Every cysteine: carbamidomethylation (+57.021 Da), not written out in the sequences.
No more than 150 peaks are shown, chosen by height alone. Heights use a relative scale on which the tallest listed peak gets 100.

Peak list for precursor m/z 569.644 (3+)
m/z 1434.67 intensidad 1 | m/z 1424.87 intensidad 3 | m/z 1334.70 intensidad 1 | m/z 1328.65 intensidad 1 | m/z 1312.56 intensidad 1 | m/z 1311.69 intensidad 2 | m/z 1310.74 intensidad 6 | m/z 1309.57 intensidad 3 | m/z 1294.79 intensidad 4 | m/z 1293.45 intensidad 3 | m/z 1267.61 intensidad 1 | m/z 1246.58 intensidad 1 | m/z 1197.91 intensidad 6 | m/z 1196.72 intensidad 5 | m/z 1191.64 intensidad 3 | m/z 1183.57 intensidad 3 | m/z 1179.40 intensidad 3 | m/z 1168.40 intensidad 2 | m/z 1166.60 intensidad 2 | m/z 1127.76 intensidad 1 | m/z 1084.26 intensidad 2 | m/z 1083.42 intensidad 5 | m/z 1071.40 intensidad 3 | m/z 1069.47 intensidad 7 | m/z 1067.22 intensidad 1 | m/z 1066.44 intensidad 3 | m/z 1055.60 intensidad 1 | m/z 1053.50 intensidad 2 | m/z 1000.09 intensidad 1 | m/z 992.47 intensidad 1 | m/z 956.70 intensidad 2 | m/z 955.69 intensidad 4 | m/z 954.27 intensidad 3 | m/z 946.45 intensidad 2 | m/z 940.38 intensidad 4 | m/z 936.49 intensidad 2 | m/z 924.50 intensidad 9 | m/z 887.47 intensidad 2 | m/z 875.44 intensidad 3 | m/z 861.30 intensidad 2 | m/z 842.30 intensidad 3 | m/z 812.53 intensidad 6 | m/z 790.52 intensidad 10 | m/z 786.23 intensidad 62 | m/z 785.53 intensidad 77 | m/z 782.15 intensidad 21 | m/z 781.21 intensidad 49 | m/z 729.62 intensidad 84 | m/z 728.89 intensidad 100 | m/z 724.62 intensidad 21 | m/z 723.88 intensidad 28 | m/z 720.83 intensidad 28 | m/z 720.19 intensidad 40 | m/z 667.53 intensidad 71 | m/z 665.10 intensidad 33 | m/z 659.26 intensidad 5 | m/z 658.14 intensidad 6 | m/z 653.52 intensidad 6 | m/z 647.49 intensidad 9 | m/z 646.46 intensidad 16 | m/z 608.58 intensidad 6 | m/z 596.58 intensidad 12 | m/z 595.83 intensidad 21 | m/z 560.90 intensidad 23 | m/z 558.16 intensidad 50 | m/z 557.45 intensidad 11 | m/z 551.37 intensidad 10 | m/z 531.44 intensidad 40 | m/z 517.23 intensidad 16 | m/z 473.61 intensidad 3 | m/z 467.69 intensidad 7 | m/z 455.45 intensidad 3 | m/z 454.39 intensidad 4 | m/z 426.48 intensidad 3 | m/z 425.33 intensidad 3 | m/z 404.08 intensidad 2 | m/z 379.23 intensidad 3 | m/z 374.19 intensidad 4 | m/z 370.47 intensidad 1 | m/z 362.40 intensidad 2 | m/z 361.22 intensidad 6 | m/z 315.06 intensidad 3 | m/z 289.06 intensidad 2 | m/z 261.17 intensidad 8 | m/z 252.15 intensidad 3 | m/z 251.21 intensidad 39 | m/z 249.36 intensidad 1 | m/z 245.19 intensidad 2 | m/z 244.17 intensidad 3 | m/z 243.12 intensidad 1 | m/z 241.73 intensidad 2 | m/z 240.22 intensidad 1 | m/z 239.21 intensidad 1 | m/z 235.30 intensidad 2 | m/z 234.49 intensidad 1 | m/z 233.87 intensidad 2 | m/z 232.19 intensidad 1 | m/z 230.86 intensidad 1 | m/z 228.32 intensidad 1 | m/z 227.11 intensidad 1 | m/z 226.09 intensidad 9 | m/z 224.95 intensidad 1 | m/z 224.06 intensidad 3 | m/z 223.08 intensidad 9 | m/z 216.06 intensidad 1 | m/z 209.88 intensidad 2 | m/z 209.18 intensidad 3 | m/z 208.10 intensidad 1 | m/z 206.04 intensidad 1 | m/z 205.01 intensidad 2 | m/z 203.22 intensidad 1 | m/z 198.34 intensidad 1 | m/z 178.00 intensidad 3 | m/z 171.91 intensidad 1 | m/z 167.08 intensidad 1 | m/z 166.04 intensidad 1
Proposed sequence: HLQDDNNLLKQQLK
Confidence: strong, 90%
Modified residues: none; Molecular formula: C73H123N23O24; Theoretical neutral mass: 1705.9111 Da; Share of listed intensity explained: 31%; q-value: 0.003; Source protein: Centriolin (CNTRL, Q7Z7A1); Protein positions: 777-790; Taxon: Homo sapiens; Order taken from the database: D4-K10
Peak assignments:
- 223.08: a2+
- 251.21: b2+
- 361.22: b3-H2O+
- 362.40: b3-H2O+ iso1
- 379.23: b3+
- 665.10: y11++
- 724.62: b12++
- 728.89: y12++
- 781.21: b13++
- 785.53: y13++
- 1191.64: b10+
- 1310.74: y11-H2O+

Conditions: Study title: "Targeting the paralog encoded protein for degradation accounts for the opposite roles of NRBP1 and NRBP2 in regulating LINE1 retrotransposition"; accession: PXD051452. Sampled organism(s): Homo sapiens. The sample: strain: MCF-7; material: cells; extract: immunoprecipitate, in-gel trypsin digest. Enzymatic digestion was performed using trypsin. Fragments were measured at unit resolution, so match them within 0.5 m/z.